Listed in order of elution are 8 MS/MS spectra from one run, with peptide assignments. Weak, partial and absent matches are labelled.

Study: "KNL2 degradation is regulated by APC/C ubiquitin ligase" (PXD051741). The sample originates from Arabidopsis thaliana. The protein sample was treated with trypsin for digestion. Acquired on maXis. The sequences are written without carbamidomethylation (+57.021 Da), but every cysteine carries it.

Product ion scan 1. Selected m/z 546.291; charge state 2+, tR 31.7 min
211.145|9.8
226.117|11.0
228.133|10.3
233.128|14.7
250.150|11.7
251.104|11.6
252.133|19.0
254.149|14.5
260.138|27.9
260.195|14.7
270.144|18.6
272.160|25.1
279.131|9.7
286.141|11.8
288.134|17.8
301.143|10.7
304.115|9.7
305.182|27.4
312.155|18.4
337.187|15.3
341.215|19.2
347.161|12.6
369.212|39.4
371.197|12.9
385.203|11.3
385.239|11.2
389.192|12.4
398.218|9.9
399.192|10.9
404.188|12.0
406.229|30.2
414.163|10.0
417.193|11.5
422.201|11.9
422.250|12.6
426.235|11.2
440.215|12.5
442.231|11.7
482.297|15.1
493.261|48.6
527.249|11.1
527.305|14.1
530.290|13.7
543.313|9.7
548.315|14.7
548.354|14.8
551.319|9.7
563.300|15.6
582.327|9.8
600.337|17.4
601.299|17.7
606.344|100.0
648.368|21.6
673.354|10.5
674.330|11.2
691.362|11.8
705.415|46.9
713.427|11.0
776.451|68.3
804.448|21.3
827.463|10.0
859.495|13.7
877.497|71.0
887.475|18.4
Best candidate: TWIQSSEIK (75%)
Matched peaks: 260.138 [a2]; 260.195 [y2]; 288.134 [b2]; 563.300 [y5]; 673.354 [y6-H2O]; 674.330 [y6-NH3]; 691.362 [y6]; 804.448 [y7]

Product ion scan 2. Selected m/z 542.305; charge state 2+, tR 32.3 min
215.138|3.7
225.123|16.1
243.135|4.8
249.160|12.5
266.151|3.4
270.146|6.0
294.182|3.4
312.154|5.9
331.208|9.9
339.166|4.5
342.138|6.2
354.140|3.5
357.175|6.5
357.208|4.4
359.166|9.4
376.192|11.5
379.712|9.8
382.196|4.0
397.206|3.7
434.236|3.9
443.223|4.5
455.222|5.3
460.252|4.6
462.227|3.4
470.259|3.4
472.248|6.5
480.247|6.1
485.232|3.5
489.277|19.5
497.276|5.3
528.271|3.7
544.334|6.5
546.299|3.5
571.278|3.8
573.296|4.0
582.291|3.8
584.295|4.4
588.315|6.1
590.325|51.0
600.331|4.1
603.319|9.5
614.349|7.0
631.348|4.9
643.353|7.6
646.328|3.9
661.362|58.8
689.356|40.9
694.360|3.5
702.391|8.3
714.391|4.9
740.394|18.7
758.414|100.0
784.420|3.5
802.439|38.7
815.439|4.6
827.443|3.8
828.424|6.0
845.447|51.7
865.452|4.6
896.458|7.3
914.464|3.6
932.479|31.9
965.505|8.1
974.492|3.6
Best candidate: no confident match

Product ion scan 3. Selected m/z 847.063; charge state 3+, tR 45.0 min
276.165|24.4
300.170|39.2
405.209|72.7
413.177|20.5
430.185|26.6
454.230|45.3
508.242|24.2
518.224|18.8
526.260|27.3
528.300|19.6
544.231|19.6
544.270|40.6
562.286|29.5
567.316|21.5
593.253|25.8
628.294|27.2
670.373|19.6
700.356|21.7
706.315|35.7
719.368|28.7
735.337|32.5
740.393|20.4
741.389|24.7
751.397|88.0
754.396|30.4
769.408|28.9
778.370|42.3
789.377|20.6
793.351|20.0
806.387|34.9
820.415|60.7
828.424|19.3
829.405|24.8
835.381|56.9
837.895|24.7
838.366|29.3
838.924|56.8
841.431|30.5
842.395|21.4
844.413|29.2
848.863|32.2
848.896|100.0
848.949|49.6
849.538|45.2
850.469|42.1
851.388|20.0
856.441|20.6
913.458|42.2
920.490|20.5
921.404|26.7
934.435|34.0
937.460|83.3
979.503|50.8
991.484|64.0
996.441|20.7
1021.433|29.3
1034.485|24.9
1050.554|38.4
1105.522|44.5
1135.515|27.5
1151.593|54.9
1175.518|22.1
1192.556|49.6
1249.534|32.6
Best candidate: NSTFADGSGLQTPASALDANQSGSSR (60%)
Matched peaks: 735.337 [y7]; 921.404 [y9]; 1034.485 [y10]; 1105.522 [y11]; 1175.518 [y12-NH3]; 1192.556 [y12]

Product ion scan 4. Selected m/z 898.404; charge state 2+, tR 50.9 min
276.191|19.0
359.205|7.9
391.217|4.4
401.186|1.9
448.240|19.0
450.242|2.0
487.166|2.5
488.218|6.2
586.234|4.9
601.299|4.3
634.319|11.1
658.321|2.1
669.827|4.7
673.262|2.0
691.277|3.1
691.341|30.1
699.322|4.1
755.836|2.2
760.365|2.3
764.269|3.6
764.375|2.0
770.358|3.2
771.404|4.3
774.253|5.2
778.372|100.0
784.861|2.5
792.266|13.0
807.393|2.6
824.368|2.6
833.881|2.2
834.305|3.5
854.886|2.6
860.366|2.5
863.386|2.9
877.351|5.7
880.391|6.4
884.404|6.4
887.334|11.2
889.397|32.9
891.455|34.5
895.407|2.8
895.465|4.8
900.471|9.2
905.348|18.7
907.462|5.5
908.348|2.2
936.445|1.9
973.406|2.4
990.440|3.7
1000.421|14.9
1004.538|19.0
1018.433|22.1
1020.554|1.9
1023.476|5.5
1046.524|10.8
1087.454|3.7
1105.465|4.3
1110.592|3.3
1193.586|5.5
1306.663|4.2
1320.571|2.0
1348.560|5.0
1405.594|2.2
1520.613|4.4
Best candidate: no peptide assigned

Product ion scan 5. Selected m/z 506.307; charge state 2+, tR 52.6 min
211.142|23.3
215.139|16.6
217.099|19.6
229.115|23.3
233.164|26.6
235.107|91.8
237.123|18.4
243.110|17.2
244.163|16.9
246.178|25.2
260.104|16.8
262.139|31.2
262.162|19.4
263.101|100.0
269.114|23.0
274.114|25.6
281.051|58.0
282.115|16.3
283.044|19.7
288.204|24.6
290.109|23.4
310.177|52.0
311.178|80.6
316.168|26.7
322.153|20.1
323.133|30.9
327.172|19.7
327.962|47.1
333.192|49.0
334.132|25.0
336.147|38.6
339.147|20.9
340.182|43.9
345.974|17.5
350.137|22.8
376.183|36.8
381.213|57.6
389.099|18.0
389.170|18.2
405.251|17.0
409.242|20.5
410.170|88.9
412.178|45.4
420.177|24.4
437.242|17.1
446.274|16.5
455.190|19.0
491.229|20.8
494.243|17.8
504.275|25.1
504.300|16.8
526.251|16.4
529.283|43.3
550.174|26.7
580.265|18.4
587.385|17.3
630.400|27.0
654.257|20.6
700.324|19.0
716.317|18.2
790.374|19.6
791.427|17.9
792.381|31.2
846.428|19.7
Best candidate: unidentified

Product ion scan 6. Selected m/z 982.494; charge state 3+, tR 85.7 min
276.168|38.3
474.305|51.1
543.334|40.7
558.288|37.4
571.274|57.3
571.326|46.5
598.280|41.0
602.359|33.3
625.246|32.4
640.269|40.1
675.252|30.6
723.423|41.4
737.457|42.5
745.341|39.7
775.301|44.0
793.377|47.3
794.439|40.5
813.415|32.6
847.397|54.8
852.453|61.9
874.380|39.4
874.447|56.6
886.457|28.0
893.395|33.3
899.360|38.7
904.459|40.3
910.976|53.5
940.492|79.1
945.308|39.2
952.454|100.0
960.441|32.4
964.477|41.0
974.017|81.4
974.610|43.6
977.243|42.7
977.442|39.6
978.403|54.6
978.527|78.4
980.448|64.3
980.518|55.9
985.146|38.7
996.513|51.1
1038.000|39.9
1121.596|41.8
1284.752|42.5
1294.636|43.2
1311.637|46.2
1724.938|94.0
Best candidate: no reliable match

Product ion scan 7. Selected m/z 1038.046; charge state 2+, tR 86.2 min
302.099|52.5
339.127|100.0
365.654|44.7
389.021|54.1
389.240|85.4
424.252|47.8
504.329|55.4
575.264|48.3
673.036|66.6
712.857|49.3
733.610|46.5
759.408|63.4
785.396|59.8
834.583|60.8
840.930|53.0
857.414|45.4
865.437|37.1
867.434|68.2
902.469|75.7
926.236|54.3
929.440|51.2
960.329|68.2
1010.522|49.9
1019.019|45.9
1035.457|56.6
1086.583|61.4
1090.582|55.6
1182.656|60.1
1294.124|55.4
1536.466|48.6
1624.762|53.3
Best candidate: unidentified

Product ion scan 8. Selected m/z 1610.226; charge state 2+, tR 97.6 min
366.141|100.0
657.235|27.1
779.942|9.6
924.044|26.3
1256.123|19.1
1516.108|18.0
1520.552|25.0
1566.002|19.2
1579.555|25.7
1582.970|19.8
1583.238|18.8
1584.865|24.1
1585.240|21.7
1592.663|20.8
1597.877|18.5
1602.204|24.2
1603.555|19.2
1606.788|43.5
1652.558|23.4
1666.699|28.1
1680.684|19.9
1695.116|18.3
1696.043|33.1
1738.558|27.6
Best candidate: none found